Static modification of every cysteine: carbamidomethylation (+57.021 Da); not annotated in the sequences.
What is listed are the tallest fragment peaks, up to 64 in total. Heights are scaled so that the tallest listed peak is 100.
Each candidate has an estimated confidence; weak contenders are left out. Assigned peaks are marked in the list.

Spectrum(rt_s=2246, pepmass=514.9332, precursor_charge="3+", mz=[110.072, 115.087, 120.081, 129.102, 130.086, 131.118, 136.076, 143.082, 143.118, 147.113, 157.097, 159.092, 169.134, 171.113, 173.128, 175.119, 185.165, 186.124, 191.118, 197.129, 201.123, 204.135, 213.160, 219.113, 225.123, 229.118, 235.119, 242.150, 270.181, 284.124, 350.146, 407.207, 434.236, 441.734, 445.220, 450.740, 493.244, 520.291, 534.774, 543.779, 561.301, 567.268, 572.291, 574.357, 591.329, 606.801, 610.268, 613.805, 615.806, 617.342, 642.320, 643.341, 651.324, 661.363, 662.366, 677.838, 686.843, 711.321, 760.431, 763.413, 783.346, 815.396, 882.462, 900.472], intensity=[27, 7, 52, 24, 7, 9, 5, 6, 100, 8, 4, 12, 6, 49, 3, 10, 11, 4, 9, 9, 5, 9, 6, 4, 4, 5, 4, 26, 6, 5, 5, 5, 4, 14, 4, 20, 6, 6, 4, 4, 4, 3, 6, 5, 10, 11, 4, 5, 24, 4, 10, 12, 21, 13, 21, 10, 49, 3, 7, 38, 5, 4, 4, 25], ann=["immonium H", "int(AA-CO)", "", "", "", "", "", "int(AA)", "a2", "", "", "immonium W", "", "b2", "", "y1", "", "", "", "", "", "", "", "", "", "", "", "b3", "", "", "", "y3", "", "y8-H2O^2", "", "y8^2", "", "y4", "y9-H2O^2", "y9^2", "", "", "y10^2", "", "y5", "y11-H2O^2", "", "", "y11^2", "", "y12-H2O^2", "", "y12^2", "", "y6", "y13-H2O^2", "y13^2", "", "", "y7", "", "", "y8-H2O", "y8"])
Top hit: GLAASGWHTAALTMR - 99%
Modifications: none; Molecular formula: C67H107N21O19S; Calculated monoisotopic mass: 1541.7773 Da; Share of listed intensity explained: 64%; Cleavages seen: 12 of 14; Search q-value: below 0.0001; From protein: MaoC family dehydratase (H16_A1714, Q0K0C2); Protein positions: 53-67; Organism: Cupriavidus necator; Neutral mass: 1541.778 Da

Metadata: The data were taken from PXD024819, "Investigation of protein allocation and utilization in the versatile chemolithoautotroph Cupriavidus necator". Sampled organism(s): Cupriavidus necator H16. Proteins were subjected to digestion with trypsin. The fragmentation method was HCD, and the measurements were made on Q Exactive HF.